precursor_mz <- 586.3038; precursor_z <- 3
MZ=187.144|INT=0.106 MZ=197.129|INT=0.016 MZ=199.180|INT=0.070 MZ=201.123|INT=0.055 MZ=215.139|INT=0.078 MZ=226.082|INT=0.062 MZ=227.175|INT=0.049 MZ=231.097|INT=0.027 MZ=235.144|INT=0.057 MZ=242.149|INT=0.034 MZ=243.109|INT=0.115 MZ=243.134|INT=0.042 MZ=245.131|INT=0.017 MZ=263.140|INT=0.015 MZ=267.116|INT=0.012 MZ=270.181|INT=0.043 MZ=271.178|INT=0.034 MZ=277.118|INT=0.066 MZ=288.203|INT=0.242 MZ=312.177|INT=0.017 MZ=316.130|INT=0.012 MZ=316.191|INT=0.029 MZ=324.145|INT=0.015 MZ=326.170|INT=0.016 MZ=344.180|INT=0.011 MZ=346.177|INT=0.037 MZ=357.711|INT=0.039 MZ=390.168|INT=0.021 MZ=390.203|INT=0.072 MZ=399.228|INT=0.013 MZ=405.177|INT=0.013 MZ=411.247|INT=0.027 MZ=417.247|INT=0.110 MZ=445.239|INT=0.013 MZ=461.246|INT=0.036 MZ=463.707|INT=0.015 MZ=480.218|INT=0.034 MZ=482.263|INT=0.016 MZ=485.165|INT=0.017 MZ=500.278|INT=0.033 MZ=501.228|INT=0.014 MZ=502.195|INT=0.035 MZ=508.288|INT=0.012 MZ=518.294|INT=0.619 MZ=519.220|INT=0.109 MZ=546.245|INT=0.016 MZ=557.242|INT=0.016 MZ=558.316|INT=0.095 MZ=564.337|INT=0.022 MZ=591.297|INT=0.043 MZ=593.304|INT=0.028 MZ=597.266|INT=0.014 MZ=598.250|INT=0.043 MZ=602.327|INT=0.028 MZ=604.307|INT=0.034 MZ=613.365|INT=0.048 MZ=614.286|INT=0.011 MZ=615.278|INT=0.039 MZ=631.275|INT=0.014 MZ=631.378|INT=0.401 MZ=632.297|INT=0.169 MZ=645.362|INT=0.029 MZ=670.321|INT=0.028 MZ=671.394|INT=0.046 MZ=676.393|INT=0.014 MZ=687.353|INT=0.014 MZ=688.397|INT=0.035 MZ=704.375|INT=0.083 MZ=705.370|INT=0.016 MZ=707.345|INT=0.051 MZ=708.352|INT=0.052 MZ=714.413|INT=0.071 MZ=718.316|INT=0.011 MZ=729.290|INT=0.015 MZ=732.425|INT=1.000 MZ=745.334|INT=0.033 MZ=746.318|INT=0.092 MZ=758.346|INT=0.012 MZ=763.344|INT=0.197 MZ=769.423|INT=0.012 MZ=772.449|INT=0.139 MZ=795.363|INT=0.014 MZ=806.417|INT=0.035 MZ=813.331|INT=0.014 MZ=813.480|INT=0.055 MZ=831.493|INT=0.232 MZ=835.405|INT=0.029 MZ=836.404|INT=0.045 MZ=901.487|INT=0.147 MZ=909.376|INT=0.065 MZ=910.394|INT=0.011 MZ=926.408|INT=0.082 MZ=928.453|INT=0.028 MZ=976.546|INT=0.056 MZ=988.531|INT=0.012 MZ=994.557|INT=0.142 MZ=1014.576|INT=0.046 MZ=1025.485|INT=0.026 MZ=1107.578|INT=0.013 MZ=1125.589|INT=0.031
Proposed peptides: {"NQFELMYVTLTELR": "firm, 99%"}
PTMs: none
Formula: C79H125N19O24S
Mass error: +1.7 ppm
Explained intensity: 70%
Backbone bonds with an ion: 10 of 13
Organism: Homo sapiens
Residues the ladder does not order: N1-Q2, F3-E4, L13-R14
Assignments:
288.20,y2 +LR
417.25,y3 +E
518.29,y4 +T
631.38,y5 +L
316.19,y5^2
732.43,y6 +T
831.49,y7 +V
994.56,y8 +Y
1125.59,y9 +M
243.11,b2 +NQ
519.22,b4 +FE
763.34,b6 +LM
926.41,b7 +Y
1025.49,b8 +V
271.18,y2-17
500.28,y4-18
613.37,y5-18
714.41,y6-18
357.71,y6-18^2
813.48,y7-18
976.55,y8-18
1107.58,y9-18
226.08,b2-17
502.20,b4-17
615.28,b5-17
745.33,b6-18
746.32,b6-17
909.38,b7-17
187.14,internal TL-28
197.13,internal TL-18
201.12,internal VT
215.14,internal TL
231.10,internal TE
235.14,internal YV-28
243.13,internal EL
245.13,internal LM
263.14,internal YV
277.12,internal FE
326.17,internal LTE-18
344.18,internal LTE
390.20,internal FEL
405.18,internal QFE

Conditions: The analysed material came from Homo sapiens. Conditions of this sample: run type: fraction series; material: cell lysate tryptic digest; method: 2D SCX-RP UHPLC-MS/MS, long gradients; fraction: SCX 50 mM salt step. Proteolytic enzyme: trypsin. Fragmentation = HCD.